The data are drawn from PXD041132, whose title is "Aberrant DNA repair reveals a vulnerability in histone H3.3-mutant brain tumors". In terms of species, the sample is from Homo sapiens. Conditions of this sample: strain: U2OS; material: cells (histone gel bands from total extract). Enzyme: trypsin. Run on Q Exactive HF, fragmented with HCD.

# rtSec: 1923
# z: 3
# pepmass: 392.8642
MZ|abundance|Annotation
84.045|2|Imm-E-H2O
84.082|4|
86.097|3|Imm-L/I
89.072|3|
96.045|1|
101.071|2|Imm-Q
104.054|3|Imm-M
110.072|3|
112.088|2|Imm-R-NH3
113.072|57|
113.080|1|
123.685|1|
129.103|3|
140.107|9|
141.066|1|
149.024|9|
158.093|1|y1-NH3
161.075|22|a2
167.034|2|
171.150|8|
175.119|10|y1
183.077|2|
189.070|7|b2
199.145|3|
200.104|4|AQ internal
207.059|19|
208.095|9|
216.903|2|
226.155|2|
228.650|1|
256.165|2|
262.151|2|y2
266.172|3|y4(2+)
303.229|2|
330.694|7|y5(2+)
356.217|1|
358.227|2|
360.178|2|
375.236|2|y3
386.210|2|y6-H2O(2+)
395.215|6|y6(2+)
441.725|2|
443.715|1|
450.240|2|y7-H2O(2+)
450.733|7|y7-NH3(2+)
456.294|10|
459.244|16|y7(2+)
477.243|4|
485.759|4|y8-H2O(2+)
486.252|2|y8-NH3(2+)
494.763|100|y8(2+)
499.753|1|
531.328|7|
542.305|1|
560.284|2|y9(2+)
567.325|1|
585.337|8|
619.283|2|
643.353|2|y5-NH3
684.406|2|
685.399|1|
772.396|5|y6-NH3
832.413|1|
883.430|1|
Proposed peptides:
* GMAQEERLSR - 99%
Modifications: none
Monoisotopic mass: 1175.5717 Da
Precursor mass error: -0.8 ppm
Intensity explained: 53%
Bond coverage: 9 of 9
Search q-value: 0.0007
Protein: ATP-dependent RNA helicase DDX39A (DDX39A, O00148)
Location: 319-328
Precursor neutral mass: 1175.571 Da
Residues whose order the peaks leave open: none